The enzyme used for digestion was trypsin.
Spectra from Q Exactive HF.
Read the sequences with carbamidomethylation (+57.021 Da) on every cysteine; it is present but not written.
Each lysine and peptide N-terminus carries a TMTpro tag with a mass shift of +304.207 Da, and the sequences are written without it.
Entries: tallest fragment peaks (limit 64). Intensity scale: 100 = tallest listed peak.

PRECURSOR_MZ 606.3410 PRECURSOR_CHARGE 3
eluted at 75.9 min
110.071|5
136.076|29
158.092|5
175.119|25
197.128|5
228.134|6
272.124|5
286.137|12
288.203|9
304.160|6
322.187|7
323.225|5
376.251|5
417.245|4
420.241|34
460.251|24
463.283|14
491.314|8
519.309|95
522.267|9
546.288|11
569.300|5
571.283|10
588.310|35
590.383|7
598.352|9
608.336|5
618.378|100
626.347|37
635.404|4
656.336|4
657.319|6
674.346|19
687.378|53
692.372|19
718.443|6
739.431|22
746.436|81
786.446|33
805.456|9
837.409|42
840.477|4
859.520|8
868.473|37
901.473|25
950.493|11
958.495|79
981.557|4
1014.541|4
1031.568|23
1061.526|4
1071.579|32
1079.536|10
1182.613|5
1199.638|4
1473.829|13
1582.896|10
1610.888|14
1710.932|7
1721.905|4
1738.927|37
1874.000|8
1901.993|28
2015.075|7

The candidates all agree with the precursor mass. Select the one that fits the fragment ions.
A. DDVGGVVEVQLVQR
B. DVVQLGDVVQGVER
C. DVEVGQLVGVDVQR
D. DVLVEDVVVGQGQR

B; DVVQLGDVVQGVER. Compare the matched b and y ions: 2 for A, 16 for B, 3 for C and 3 for D.

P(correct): 0.99
Fragment matches:
ion	m/z
b3	618.378
b2	519.309
b4	746.436
y9	958.495
y6	687.378
y5	588.310
b1	420.241
y7	786.446
y10	1071.579
y1	175.119
y8	901.473
y4	460.251
b7	1031.568
internal-LGD	286.137
y5-17	571.283
b5	859.520
a2	491.314
a3	590.383
internal-VQ	228.134
a4	718.443
y2	304.160
y1-17	158.092
y11-17	1182.613
internal-GDV	272.124
y11	1199.638
b7-17	1014.541